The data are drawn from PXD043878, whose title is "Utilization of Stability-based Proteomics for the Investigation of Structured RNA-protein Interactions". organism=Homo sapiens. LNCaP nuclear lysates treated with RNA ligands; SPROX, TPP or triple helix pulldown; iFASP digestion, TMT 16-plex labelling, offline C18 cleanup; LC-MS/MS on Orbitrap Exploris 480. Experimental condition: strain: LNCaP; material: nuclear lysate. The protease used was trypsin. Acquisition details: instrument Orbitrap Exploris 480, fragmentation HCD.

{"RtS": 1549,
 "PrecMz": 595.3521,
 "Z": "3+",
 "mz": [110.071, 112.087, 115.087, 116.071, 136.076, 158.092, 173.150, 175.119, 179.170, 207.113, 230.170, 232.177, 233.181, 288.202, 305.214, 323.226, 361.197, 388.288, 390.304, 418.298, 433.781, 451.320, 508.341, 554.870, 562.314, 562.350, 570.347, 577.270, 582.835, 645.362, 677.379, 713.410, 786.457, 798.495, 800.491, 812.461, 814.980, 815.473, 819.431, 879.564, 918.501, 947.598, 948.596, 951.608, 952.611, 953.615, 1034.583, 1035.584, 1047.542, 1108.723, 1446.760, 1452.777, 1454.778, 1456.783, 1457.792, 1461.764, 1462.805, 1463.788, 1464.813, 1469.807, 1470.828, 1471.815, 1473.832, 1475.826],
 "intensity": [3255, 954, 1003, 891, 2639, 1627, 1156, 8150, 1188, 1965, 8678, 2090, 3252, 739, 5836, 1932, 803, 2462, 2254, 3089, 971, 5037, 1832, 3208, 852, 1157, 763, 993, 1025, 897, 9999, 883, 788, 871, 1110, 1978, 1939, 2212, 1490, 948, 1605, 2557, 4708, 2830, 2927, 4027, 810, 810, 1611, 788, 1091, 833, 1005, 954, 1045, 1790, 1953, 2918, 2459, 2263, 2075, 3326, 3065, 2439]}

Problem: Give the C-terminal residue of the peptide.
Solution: Arginine, symbol R.

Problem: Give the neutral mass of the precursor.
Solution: 1783.034 Da, calculated as (m/z − 1.00728) × 3.

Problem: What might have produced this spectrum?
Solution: [TMTpro]-K[TMTpro]EVSSATNALR
Estimated probability: 0.99
Alternatives: none found

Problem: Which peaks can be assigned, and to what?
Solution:
112.087,immonium R-NH3
158.092,y1-NH3
175.119,y1
288.202,y2
305.214,cleaved tag
433.781,b2^2+
570.347,b5^2+
645.362,y6
713.410,b8^2+
819.431,y8
918.501,y9
948.596,b3-NH3
1047.542,y10